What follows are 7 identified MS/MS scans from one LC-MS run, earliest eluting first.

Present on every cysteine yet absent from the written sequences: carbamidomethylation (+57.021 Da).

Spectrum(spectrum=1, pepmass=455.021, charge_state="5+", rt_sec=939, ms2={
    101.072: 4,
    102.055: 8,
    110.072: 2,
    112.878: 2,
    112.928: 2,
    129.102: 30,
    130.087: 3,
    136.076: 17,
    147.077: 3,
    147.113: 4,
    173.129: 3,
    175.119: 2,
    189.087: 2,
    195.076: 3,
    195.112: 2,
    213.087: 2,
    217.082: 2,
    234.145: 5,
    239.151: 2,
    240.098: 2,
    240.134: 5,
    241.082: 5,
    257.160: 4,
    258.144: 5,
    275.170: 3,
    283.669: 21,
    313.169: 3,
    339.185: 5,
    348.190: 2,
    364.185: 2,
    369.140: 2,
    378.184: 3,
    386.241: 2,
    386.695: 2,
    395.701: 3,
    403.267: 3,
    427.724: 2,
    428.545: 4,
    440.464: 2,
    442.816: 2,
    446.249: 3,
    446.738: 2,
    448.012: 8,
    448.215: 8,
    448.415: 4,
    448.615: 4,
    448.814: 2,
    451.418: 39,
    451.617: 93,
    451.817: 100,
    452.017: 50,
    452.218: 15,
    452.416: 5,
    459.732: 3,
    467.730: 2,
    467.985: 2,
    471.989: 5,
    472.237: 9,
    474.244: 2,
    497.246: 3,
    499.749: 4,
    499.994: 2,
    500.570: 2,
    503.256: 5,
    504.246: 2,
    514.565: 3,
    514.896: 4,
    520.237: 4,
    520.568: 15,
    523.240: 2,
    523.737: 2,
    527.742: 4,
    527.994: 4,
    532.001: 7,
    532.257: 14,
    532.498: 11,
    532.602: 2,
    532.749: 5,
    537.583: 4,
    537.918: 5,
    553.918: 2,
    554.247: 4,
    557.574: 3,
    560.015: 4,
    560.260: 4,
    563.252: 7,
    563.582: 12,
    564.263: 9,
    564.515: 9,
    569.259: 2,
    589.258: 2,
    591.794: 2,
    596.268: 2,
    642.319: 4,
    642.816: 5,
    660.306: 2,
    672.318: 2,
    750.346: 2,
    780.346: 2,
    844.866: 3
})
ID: QEEKKESETSREDEYKQK, strong
PTMs: none
Chemical formula: C93H151N27O39
Bond coverage: 8 of 17
Taxon: Homo sapiens
Assigned peaks: 147.113 = y1; 275.170 = y2; 403.267 = y3; 283.669 = y4 2+; 348.190 = y5 2+; 591.794 = y9 2+; 642.319 = y10 2+; 428.545 = y10 3+; 750.346 = y12 2+; 500.570 = y12 3+; 386.695 = b6 2+; 569.259 = b14 3+; 129.102 = y1-H2O; 130.087 = y1-NH3; 257.160 = y2-H2O; 258.144 = y2-NH3; 386.241 = y3-NH3; 339.185 = y5-H2O 2+; 240.098 = b2-H2O; 241.082 = b2-NH3; 369.140 = b3-H2O; 313.169 = b5-H2O 2+; 378.184 = b6-NH3 2+; 780.346 = b13-NH3 2+; 844.866 = b14-NH3 2+; 101.072 = a1; 451.418 = precursor-H2O 5+; 451.617 = precursor-NH3 5+; 102.055 = imm. E; 136.076 = imm. Y; 451.817 = precursor-NH3 5+ M+1; 452.017 = precursor-NH3 5+ M+2; 452.218 = precursor-NH3 5+ M+3; 642.816 = y10 2+ M+1

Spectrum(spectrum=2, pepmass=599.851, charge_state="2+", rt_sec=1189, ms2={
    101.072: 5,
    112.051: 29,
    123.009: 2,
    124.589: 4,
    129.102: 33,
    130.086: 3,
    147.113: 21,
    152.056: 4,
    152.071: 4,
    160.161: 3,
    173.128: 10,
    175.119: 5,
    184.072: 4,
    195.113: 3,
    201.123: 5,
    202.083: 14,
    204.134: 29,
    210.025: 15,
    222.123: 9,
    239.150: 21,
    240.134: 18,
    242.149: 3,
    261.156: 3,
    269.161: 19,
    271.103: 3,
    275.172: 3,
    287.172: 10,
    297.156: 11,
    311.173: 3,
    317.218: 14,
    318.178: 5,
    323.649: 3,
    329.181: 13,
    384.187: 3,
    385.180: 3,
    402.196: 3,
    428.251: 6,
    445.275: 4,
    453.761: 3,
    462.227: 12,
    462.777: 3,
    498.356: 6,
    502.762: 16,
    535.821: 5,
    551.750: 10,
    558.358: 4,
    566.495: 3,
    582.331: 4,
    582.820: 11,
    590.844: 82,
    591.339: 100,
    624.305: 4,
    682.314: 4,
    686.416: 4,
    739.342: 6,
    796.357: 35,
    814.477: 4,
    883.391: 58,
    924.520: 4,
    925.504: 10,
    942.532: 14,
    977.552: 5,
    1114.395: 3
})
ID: QKQQQLQLGK, very strong
PTMs: none
Chemical formula: C51H91N17O16
Bond coverage: 9 of 9
Taxon: Homo sapiens
Assigned peaks: 147.113 = y1; 204.134 = y2; 317.218 = y3; 445.275 = y4; 558.358 = y5; 686.416 = y6; 814.477 = y7; 942.532 = y8; 535.821 = y9 2+; 129.102 = y1-H2O; 130.086 = y1-NH3; 428.251 = y4-NH3; 925.504 = y8-NH3; 239.150 = b2-H2O; 240.134 = b2-NH3; 624.305 = b5-NH3; 977.552 = b8-H2O; 101.072 = a1; 590.844 = precursor-H2O 2+; 591.339 = precursor-NH3 2+; 242.149 = internal-QL; 385.180 = internal-QQQ

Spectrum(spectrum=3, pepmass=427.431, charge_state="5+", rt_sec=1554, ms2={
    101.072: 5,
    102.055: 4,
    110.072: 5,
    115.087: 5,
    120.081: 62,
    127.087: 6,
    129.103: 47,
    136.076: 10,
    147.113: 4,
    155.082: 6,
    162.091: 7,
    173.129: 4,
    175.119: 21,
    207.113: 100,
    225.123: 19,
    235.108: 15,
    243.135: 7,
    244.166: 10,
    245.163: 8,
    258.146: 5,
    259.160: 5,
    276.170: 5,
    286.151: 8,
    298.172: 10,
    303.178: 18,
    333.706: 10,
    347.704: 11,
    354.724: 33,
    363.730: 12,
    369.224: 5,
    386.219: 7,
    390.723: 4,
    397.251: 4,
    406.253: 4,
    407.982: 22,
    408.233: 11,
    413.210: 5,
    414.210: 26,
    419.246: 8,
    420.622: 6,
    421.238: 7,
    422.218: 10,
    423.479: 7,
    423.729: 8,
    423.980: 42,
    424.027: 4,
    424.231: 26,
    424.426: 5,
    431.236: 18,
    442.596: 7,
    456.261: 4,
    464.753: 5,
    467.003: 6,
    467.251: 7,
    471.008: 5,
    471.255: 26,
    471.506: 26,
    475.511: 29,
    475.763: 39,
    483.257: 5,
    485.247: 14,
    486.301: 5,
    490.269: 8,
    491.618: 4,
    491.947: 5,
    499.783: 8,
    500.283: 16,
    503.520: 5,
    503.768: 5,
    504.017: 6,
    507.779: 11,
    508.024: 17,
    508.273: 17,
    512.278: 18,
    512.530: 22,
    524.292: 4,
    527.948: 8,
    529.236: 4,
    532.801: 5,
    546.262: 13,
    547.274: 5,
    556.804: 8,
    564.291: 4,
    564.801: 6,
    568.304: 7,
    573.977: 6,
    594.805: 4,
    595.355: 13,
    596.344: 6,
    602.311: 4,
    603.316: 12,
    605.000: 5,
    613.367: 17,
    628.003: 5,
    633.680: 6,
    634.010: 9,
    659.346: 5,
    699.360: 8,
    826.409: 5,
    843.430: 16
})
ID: SFSGKKGHVSFKPSLDQQR, very strong
PTMs: none
Chemical formula: C94H149N29O28
Bond coverage: 9 of 18
Taxon: Homo sapiens
Assigned peaks: 175.119 = y1; 303.178 = y2; 431.236 = y3; 546.262 = y4; 659.346 = y5; 843.430 = y7; 422.218 = y7 2+; 603.316 = y10 2+; 633.680 = y17 3+; 235.108 = b2; 464.753 = b9 2+; 508.273 = b10 2+; 568.304 = b16 3+; 286.151 = y2-NH3; 414.210 = y3-NH3; 529.236 = y4-NH3; 826.409 = y7-NH3; 413.210 = y7-H2O 2+; 594.805 = y10-NH3 2+; 207.113 = a2; 424.027 = precursor-NH3 5+; 101.072 = imm. Q; 110.072 = imm. H; 120.081 = imm. F; 634.010 = y17 3+ M+1

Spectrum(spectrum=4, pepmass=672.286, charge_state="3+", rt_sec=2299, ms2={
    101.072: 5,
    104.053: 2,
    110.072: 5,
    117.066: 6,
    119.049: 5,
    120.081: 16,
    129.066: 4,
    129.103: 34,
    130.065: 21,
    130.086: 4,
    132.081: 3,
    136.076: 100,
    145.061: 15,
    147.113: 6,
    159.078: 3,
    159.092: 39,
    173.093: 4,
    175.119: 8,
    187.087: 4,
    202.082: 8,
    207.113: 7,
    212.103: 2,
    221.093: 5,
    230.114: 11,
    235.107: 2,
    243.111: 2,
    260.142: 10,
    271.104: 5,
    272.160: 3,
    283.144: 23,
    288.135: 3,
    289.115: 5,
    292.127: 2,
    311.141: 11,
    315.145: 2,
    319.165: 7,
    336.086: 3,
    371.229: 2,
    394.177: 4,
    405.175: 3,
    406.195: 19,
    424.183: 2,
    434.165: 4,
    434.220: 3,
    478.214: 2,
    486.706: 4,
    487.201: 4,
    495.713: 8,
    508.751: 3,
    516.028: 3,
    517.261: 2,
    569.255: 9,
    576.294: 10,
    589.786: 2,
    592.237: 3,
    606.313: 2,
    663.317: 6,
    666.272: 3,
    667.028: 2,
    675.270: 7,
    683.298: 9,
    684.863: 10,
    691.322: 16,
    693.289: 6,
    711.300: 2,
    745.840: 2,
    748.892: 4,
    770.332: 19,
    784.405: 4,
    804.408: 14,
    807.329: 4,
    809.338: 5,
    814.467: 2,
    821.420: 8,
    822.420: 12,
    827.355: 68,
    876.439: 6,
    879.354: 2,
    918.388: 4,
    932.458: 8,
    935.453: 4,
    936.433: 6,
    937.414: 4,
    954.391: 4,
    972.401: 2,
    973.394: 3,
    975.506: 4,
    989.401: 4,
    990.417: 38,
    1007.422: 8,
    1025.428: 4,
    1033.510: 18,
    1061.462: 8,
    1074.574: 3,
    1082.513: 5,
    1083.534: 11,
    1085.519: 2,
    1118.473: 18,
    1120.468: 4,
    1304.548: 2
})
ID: SGGSYGTTWGAYGSNYSGDK, very strong
PTMs: none
Chemical formula: C87H119N23O33
Bond coverage: 14 of 19
Taxon: Homo sapiens
Assigned peaks: 147.113 = y1; 319.165 = y3; 406.195 = y4; 569.255 = y5; 683.298 = y6; 770.332 = y7; 827.355 = y8; 990.417 = y9; 495.713 = y9 2+; 1061.462 = y10; 1118.473 = y11; 1304.548 = y12; 145.061 = b2; 202.082 = b3; 289.115 = b4; 711.300 = b8; 954.391 = b10; 1025.428 = b11; 129.103 = y1-H2O; 130.086 = y1-NH3; 809.338 = y8-H2O; 405.175 = y8-H2O 2+; 972.401 = y9-H2O; 973.394 = y9-NH3; 486.706 = y9-H2O 2+; 487.201 = y9-NH3 2+; 271.104 = b4-H2O; 434.165 = b5-H2O; 592.237 = b7-H2O; 693.289 = b8-H2O; 879.354 = b9-H2O; 1007.422 = b11-H2O; 117.066 = a2; 666.272 = precursor-H2O 3+; 101.072 = internal-GA-CO; 129.066 = internal-GA; 207.113 = internal-AY-CO; 221.093 = internal-YG; 235.107 = internal-AY; 260.142 = internal-TW-CO; 288.135 = internal-TW; 292.127 = internal-GAY; 315.145 = internal-WGA; 136.076 = imm. Y; 159.092 = imm. W

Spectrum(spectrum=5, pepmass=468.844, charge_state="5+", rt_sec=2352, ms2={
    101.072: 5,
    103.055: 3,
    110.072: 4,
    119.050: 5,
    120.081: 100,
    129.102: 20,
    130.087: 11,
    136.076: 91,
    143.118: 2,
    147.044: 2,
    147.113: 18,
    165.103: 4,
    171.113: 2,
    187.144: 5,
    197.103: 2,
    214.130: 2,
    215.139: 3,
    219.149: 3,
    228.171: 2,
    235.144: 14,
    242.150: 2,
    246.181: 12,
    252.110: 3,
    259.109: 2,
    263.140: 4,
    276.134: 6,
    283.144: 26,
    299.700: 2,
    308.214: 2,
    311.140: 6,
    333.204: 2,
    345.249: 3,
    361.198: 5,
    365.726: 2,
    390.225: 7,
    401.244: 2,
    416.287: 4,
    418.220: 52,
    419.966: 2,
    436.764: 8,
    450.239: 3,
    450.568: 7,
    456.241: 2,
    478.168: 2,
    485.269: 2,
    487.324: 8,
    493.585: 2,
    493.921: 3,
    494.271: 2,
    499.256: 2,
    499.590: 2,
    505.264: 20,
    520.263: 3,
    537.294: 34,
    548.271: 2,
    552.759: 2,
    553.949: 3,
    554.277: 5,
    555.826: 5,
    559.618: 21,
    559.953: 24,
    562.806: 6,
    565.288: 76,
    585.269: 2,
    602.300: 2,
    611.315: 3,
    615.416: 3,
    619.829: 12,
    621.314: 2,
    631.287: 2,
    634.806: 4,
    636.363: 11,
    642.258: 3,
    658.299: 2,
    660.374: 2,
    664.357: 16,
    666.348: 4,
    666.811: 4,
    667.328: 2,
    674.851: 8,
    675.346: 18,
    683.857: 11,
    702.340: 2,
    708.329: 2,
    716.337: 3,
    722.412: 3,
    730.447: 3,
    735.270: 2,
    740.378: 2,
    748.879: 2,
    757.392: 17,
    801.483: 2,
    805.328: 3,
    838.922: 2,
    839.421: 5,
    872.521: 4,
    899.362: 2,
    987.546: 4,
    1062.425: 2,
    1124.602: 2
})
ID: RGFGFVYFQNHDAADKAAVVK, very strong
PTMs: none
Chemical formula: C108H158N30O29
Bond coverage: 19 of 20
Taxon: Homo sapiens
Assigned peaks: 147.113 = y1; 246.181 = y2; 345.249 = y3; 416.287 = y4; 487.324 = y5; 615.416 = y6; 308.214 = y6 2+; 730.447 = y7; 365.726 = y7 2+; 801.483 = y8; 401.244 = y8 2+; 872.521 = y9; 436.764 = y9 2+; 987.546 = y10; 1124.602 = y11; 562.806 = y11 2+; 619.829 = y12 2+; 683.857 = y13 2+; 456.241 = y13 3+; 757.392 = y14 2+; 505.264 = y14 3+; 838.922 = y15 2+; 559.618 = y15 3+; 214.130 = b2; 361.198 = b3; 418.220 = b4; 565.288 = b5; 283.144 = b5 2+; 664.357 = b6; 129.102 = y1-H2O; 130.087 = y1-NH3; 228.171 = y2-H2O; 299.700 = y6-NH3 2+; 485.269 = y10-H2O 2+; 611.315 = y12-NH3 2+; 674.851 = y13-H2O 2+; 675.346 = y13-NH3 2+; 748.879 = y14-NH3 2+; 197.103 = b2-NH3; 333.204 = a3; 390.225 = a4; 537.294 = a5; 636.363 = a6; 143.118 = internal-AV-CO; 171.113 = internal-AV; 235.144 = internal-VY-CO; 242.150 = internal-AAV; 252.110 = internal-NH; 263.140 = internal-VY; 276.134 = internal-FQ; 311.140 = internal-YF; 101.072 = imm. Q; 110.072 = imm. H; 120.081 = imm. F; 136.076 = imm. Y; 559.953 = y15 3+ M+1; 839.421 = y15 2+ M+1

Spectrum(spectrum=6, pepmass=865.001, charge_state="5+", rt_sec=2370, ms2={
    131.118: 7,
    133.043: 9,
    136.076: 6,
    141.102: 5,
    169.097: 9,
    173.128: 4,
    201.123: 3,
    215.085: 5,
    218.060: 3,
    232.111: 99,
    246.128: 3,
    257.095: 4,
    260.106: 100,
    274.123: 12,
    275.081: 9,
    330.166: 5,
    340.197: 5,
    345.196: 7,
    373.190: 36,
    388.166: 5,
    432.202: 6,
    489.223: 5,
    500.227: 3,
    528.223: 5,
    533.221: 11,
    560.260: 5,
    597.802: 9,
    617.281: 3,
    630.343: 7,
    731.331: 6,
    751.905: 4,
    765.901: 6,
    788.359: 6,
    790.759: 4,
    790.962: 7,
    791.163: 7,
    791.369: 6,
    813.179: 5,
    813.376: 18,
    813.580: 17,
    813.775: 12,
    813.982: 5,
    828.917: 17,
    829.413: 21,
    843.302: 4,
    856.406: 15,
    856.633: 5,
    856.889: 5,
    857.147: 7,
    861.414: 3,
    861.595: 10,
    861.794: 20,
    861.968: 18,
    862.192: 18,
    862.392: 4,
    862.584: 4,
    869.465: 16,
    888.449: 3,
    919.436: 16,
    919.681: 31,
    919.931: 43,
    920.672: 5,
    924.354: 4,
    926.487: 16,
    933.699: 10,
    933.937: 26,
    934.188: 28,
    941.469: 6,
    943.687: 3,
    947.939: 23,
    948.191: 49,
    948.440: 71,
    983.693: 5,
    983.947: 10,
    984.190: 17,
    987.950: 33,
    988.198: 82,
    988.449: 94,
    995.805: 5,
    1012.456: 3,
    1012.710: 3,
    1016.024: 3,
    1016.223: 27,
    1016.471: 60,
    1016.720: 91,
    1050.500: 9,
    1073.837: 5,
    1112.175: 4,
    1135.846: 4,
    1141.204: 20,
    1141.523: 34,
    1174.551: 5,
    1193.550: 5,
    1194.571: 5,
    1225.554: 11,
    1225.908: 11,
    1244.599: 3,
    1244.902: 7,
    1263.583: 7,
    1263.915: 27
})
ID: CVICGGPGVSDAYYCKECTIQEKDRDGCPKIVNLGSSK, strong
PTMs: only the fixed ones
Chemical formula: C179H290N52O62S5
Bond coverage: 12 of 37
Taxon: Homo sapiens
Assigned peaks: 630.343 = y12 2+; 765.901 = y14 2+; 1016.024 = y18 2+; 941.469 = y24 3+; 995.805 = y25 3+; 1073.837 = y27 3+; 1112.175 = y28 3+; 1141.204 = y29 3+; 1244.599 = y33 3+; 1263.583 = y34 3+; 813.179 = y36 5+; 260.106 = b2; 373.190 = b3; 533.221 = b4; 1194.571 = y21-NH3 2+; 133.043 = a1; 232.111 = a2; 345.196 = a3; 861.414 = precursor-H2O 5+; 861.595 = precursor-NH3 5+; 275.081 = internal-CGG; 388.166 = internal-ICGG; 136.076 = imm. Y; 813.376 = y36 5+ M+1; 813.580 = y36 5+ M+2; 813.775 = y36 5+ M+3; 861.794 = precursor-NH3 5+ M+1; 1263.915 = y34 3+ M+1

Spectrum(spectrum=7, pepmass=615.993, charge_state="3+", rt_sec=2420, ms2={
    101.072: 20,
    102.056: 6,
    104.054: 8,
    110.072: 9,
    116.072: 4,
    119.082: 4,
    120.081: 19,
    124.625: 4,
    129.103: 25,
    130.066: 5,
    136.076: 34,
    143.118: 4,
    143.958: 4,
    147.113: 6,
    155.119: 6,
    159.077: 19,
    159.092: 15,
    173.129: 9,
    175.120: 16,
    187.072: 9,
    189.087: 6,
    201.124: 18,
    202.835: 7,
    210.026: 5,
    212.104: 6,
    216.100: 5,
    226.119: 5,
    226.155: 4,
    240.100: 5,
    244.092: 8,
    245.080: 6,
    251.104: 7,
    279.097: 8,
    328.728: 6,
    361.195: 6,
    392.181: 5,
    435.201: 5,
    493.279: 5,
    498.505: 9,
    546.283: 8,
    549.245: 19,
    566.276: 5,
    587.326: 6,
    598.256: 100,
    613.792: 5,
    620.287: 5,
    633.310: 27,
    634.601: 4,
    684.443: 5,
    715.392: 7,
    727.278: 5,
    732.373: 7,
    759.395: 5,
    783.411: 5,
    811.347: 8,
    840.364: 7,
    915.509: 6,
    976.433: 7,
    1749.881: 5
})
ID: KKTNLVWDEVSGQWR, very strong
PTMs: none
Chemical formula: C83H128N24O24
Bond coverage: 9 of 14
Taxon: Homo sapiens
Assigned peaks: 175.120 = y1; 361.195 = y2; 546.283 = y4; 633.310 = y5; 732.373 = y6; 976.433 = y8; 129.103 = b2 2+; 684.443 = b6; 493.279 = b8 2+; 101.072 = imm. Q; 102.056 = imm. E; 159.092 = imm. W

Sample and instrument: Derived from Homo sapiens. Sample conditions: strain: HEK293T; medium: DMEM with 10% fetal calf serum and 2 mM glutamine; method: Q Exactive, HCD, label-free. Protease: trypsin. Acquired with HCD fragmentation.